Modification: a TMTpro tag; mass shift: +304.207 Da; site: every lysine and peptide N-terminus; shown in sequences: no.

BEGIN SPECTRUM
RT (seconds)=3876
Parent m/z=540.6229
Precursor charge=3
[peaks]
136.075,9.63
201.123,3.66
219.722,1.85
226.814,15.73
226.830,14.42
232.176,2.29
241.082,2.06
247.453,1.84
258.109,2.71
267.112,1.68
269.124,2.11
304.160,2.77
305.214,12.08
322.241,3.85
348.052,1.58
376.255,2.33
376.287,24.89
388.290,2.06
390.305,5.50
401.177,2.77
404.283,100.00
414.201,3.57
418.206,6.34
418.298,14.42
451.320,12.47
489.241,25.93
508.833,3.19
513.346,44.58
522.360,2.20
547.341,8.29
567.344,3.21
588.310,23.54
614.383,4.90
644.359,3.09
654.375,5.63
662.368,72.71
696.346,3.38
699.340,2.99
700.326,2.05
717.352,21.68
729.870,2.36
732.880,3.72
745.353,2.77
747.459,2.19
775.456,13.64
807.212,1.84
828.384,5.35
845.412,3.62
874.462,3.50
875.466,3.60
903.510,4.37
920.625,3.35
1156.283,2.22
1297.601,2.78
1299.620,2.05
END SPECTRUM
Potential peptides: {"IEDLQEVANER": 0.99}
Mods: only the fixed ones
Elemental formula: C62[13C]7H115N17[15N]2O25
Monoisotopic mass: 1618.8487 Da
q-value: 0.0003
Organism: Bdellovibrio bacteriovorus
Stretches of unproven order: E10-R11
Explained peaks: {"int. QE": 258.109, "y2": 304.160, "intact tag": 305.214, "a1": 390.305, "y3-NH3": 401.177, "y7-H2O++": 414.201, "y3": 418.206, "b1": 418.298, "y4": 489.241, "b2": 547.341, "y5": 588.310, "b3-H2O": 644.359, "b3": 662.368, "y6-H2O": 699.340, "y6-NH3": 700.326, "y6": 717.352, "a4": 747.459, "b4": 775.456, "y7-NH3": 828.384, "y7": 845.412, "b5": 903.510}

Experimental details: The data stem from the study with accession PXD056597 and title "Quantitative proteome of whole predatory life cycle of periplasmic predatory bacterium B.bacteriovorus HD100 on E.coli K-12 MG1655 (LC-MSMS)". Origin (species): Bdellovibrio bacteriovorus HD100. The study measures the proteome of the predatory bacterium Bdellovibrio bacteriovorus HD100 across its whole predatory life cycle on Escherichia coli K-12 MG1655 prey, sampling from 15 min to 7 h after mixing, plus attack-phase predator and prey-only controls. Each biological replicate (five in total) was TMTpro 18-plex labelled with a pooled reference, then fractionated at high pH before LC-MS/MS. Sample details: strain: HD100 and K-12 MG1655; material: cell pellet; genotype: wild type; medium: Ca/HEPES buffer. Protease used: trypsin. Mass spectrometer: Orbitrap Fusion Lumos.